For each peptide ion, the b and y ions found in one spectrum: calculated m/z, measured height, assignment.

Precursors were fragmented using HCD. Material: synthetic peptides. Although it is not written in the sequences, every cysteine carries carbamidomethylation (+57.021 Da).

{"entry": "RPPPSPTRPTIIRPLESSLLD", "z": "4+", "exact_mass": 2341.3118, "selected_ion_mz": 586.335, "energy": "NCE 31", "peakList": {"134.045": [0.22, "y1+"],"176.111": [0.01, "b3++"],"247.129": [0.11, "y2+"],"254.161": [0.04, "b2+"],"445.254": [0.04, "b8++"],"600.846": [0.06, "b11++"],"603.688": [0.02, "b16+++"],"632.352": [0.01, "b6+"],"632.358": [0.01, "y17+++"],"632.699": [0.02, "b17+++"],"657.388": [0.26, "b12++"],"661.709": [0.42, "b18+++"],"699.404": [1.00, "b19+++"],"727.417": [0.01, "y13++"],"737.099": [0.32, "b20+++"],"904.517": [0.01, "y16++"],"948.033": [0.01, "y17++"],"948.544": [0.01, "b17++"],"1048.602": [0.01, "b19++"]}}

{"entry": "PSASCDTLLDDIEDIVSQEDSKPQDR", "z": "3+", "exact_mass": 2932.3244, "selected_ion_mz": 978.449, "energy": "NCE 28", "peakList": {"175.119": [0.31, "y1+"],"185.092": [0.31, "b2+"],"256.129": [0.31, "b3+"],"290.146": [0.03, "y2+"],"322.180": [0.03, "y5++"],"343.161": [0.24, "b4+"],"365.696": [0.15, "y6++"],"418.204": [0.02, "y3+"],"423.209": [0.03, "y7++"],"487.731": [0.06, "y8++"],"503.192": [0.14, "b5+"],"515.257": [1.00, "y4+"],"551.760": [0.06, "y9++"],"595.276": [0.32, "y10++"],"618.219": [0.38, "b6+"],"643.352": [0.12, "y5+"],"644.810": [0.28, "y11++"],"701.352": [0.11, "y12++"],"719.266": [0.14, "b7+"],"730.384": [0.26, "y6+"],"758.866": [0.10, "y13++"],"823.387": [0.15, "y14++"],"832.351": [0.33, "b8+"],"845.411": [0.23, "y7+"],"879.929": [0.16, "y15++"],"937.442": [0.24, "y16++"],"945.435": [0.23, "b9+"],"974.454": [0.22, "y8+"],"994.956": [0.42, "y17++"],"1051.498": [0.53, "y18++"],"1060.462": [0.14, "b10+"],"1102.512": [0.15, "y9+"],"1108.040": [0.21, "y19++"],"1158.564": [0.35, "y20++"],"1175.489": [0.19, "b11+"],"1189.544": [0.46, "y10+"],"1216.077": [0.24, "y21++"],"1288.613": [0.32, "y11+"],"1296.093": [0.19, "y22++"],"1339.609": [0.28, "y23++"],"1375.127": [0.19, "y24++"],"1380.114": [0.05, "b25++"],"1401.697": [0.04, "y12+"],"1417.615": [0.04, "b13+"],"1418.643": [0.21, "y25++"],"1516.724": [0.03, "y13+"],"1532.642": [0.20, "b14+"],"1645.726": [0.08, "b15+"],"1744.795": [0.03, "b16+"]}}

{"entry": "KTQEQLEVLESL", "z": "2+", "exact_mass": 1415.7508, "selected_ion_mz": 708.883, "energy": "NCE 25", "peakList": {"132.102": [0.19, "y1+"],"219.134": [1.00, "y2+"],"230.150": [0.01, "b2+"],"348.177": [0.25, "y3+"],"358.208": [0.04, "b3+"],"429.222": [0.10, "b7++"],"461.261": [0.17, "y4+"],"478.756": [0.34, "b8++"],"487.251": [0.05, "b4+"],"535.298": [0.33, "b9++"],"560.329": [0.06, "y5+"],"599.819": [0.37, "b10++"],"615.310": [0.07, "b5+"],"643.335": [0.24, "b11++"],"689.372": [0.03, "y6+"],"728.394": [0.15, "b6+"],"802.456": [0.01, "y7+"],"857.436": [0.38, "b7+"],"930.514": [0.01, "y8+"],"956.505": [0.88, "b8+"],"1069.589": [0.59, "b9+"],"1198.631": [0.52, "b10+"],"1285.663": [0.03, "b11+"]}}

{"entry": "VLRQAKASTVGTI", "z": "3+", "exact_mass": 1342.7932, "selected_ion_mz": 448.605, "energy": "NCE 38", "peakList": {"132.102": [1.00, "y1+"],"213.160": [0.10, "b2+"],"233.150": [0.23, "y2+"],"290.171": [0.02, "y3+"],"348.729": [0.08, "b6++"],"369.261": [0.24, "b3+"],"384.248": [0.21, "b7++"],"389.239": [0.01, "y4+"],"427.764": [0.08, "b8++"],"478.288": [0.12, "b9++"],"497.319": [0.13, "b4+"],"556.333": [0.03, "b11++"],"568.357": [0.53, "b5+"],"696.452": [0.29, "b6+"],"767.489": [0.13, "b7+"],"854.521": [0.08, "b8+"],"955.568": [0.05, "b9+"]}}

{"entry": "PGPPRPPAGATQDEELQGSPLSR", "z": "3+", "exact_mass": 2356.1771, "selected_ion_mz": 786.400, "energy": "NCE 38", "peakList": {"155.081": [0.33, "b2+"],"175.119": [0.32, "y1+"],"236.648": [0.06, "y4++"],"252.134": [0.06, "b3+"],"262.151": [0.11, "y2+"],"280.164": [0.02, "y5++"],"349.187": [0.02, "b4+"],"372.704": [0.08, "y7++"],"375.235": [0.06, "y3+"],"414.230": [0.10, "b9++"],"449.748": [0.11, "b10++"],"472.288": [0.46, "y4+"],"500.272": [0.06, "b11++"],"505.288": [0.18, "b5+"],"559.320": [0.22, "y5+"],"564.301": [0.07, "b12++"],"602.341": [0.13, "b6+"],"616.341": [1.00, "y6+"],"621.815": [0.18, "b13++"],"686.336": [0.10, "b14++"],"744.400": [0.70, "y7+"],"750.857": [0.08, "b15++"],"770.431": [0.08, "b8+"],"827.452": [0.16, "b9+"],"857.484": [0.47, "y8+"],"878.429": [0.02, "y17++"],"898.489": [0.24, "b10+"],"986.527": [0.19, "y9+"],"999.537": [0.08, "b11+"],"1053.532": [0.03, "y20++"],"1102.059": [0.03, "y21++"],"1115.569": [0.14, "y10+"],"1127.596": [0.05, "b12+"],"1130.569": [0.07, "y22++"],"1230.596": [0.17, "y11+"],"1242.623": [0.09, "b13+"],"1358.655": [0.04, "y12+"],"1371.665": [0.03, "b14+"],"1500.708": [0.06, "b15+"]}}

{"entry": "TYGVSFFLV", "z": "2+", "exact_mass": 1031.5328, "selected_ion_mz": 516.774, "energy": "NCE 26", "peakList": {"118.086": [0.32, "y1+"],"231.170": [0.19, "y2+"],"265.118": [0.21, "b2+"],"768.429": [0.12, "y7+"],"802.377": [1.00, "b7+"],"915.461": [0.43, "b8+"]}}